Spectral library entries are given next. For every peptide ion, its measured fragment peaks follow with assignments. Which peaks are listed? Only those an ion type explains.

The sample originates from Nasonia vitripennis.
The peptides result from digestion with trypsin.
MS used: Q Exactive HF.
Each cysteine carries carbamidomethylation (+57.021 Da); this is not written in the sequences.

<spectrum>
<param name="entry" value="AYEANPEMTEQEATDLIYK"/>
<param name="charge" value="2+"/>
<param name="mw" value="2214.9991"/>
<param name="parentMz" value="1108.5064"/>
<productMz>183.076 199.107 201.087 207.112 212.102 227.102 235.107 293.113 297.118 310.175 315.128 341.144 364.149 423.259 435.186 459.190 478.191 521.234 532.200 536.344 549.228 588.233 651.374 716.286 752.421 758.298 775.316 823.457 825.386 825.887 834.393 891.419 906.354 952.496 1063.527 1080.556 1191.590 1209.599 1246.514 1293.624 1310.644 1441.688 1552.724 1570.726 1649.773 1650.776 1667.780 1781.836 1852.863</productMz>
<intensity>8.1 5.7 6.2 43.4 5.4 18.5 52.0 10.1 14.8 32.9 14.7 7.3 47.6 12.7 20.9 6.0 6.7 5.9 11.5 13.6 19.1 5.6 9.3 6.8 14.2 11.7 7.6 19.2 6.8 8.5 30.8 4.4 5.8 14.4 7.3 17.4 3.6 22.0 6.5 3.7 41.1 25.6 3.4 8.6 7.0 8.6 100.0 13.2 5.7</intensity>
<assignment>"int(EA-H2O)" "int(PE-CO)" "int(EA)" "a2" "int(NP)" "int(PE)" "b2" "int(YE)" "int(EAN-H2O)" "y2" "int(EAN)" "int(NPE)" "b3" "y3" "b4" "int(PEMT)" "int(YEAN)" "a5" "b5-NH3" "y4" "b5" "int(PEMTE)" "y5" "int(PEMTEQ)" "y6" "b7-NH3" "b7" "y7" "y14-H2O++" "y14-NH3++" "y14++" "y15++" "b8" "y8" "y9-NH3" "y9" "y10-H2O" "y10" "b11-H2O" "y11-NH3" "y11" "y12" "y13-H2O" "y13" "y14-H2O" "y14-H2O M+1" "y14" "y15" "y16"</assignment>
</spectrum>
Assignment confidence: near certain

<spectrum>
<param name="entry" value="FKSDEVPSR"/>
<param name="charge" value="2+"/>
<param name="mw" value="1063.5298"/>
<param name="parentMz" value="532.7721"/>
<productMz>84.045 84.081 88.039 102.055 120.081 158.093 175.119 259.145 276.170 342.178 359.204 363.200 458.271 459.234 478.231 523.763 587.315 702.340 771.366 789.371</productMz>
<intensity>3.6 20.7 1.8 5.3 18.7 2.1 19.9 4.6 26.9 7.3 12.4 2.4 14.3 19.3 2.0 11.4 15.5 15.3 6.3 100.0</intensity>
<assignment>"Imm-E-H2O" "Imm-K-NH3" "Imm-D" "Imm-E" "Imm-F" "y1-NH3" "y1" "b2-NH3" "b2" "y3-NH3" "y3" "b3" "y4" "y8++" "b4" "precursor-H2O++" "y5" "y6" "y7-H2O" "y7"</assignment>
</spectrum>
Assignment confidence: near certain